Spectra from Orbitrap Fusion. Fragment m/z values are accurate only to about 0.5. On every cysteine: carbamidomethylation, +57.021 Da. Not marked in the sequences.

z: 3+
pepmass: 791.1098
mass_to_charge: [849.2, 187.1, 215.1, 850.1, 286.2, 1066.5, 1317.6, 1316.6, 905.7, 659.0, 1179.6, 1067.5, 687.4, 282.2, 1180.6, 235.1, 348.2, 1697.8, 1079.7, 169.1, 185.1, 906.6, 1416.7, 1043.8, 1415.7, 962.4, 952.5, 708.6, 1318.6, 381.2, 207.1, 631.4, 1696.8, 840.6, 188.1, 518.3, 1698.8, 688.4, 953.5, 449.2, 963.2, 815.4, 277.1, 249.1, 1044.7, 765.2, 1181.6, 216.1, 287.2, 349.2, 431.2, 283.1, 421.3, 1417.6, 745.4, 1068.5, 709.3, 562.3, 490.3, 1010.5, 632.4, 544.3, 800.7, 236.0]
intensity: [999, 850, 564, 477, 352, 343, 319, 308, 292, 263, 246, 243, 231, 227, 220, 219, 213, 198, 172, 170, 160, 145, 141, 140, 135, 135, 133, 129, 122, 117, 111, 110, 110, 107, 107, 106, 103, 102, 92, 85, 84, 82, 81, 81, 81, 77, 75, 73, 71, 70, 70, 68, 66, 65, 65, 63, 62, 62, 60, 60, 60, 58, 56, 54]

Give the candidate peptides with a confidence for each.
TLAYLLPAIVHINHQPYLER[Label:13C(6)15N(4)]
Probability correct: 99%

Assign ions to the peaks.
{"y1+": 185.1, "y5+": 687.4, "y6+": 815.4, "y7+": 952.5, "y8+": 1066.5, "y9+": 1179.6, "y10+": 1316.6, "y10++": 659.0, "y11+": 1415.7, "y11++": 708.6, "y12++": 765.2, "y13++": 800.7, "y14+": 1696.8, "y14++": 849.2, "y15++": 905.7, "y16++": 962.4, "y17++": 1043.8, "b2+": 215.1, "b3+": 286.2, "b4+": 449.2, "b5+": 562.3, "b4-H2O+": 431.2, "b5-H2O+": 544.3, "a2+": 187.1, "a4+": 421.3, "y5+ 13C": 688.4, "y7+ 13C": 953.5, "y8+ 13C": 1067.5, "y9+ 13C": 1180.6, "y10+ 13C": 1317.6, "y11+ 13C": 1416.7}

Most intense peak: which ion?
The signal at m/z 849.2 is annotated y14++: the last 14 residues (PAIVHINHQPYLER), charge 2+.

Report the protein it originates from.
Probable ATP-dependent RNA helicase DDX17 (DDX17, Q92841), residues 222 to 241.

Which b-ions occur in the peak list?
b2, b3, b4 and b5.

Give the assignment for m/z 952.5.
m/z: 952.5 | Ion: y7+ | Description: the last 7 residues (HQPYLER), charge 1+